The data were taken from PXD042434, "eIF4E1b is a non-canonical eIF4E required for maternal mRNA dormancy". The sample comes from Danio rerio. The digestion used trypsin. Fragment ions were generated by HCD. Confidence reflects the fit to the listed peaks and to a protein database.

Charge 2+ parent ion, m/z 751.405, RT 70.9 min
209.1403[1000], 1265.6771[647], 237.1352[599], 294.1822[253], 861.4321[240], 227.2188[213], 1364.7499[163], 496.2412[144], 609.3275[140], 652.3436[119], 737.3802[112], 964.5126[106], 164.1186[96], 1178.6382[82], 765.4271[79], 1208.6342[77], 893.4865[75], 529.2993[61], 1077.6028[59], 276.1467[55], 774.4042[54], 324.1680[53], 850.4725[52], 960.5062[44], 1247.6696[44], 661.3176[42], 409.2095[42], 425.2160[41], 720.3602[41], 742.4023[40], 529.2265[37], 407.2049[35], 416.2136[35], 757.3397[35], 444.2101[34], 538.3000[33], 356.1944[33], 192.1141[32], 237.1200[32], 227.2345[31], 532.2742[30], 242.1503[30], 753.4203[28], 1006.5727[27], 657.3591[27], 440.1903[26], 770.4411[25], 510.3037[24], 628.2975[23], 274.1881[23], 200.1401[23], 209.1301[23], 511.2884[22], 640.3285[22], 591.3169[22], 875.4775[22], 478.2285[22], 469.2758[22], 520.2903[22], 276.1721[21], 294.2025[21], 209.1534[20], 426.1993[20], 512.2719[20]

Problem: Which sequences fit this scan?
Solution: HVSTLNIQLSDFK (confident, 99%)

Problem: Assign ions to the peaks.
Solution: a2 at 209.14, b2 at 237.14, IQ internal at 242.15, y2-18 at 276.17, y2 at 294.18, b3 at 324.17, NIQ internal at 356.19, b4-18 at 407.20, y3 at 409.21, STLN internal at 416.21, b4 at 425.22, QLSD internal at 444.21, LNIQ internal at 469.28, y4-18 at 478.23, y4 at 496.24, a5 at 510.30, b5-18 at 520.29, b5 at 538.30, y5-18 at 591.32, y5 at 609.33, b6 at 652.34, y6-17 at 720.36, y6 at 737.38, precursor-18^2 at 742.40, b7 at 765.43, y7 at 850.47, b8-18 at 875.48, b8 at 893.49, y8 at 964.51, b9 at 1006.57, y9 at 1077.60, y10 at 1178.64, b11 at 1208.63, y11-18 at 1247.67, y11 at 1265.68, y12 at 1364.75

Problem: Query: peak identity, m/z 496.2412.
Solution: The signal at m/z 496.2412 is annotated y4: the last 4 residues (SDFK), charge 1+.

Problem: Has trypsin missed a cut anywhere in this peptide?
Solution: Zero.

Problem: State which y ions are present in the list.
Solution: y2, y3, y4, y5, y6, y7, y8, y9, y10, y11 and y12.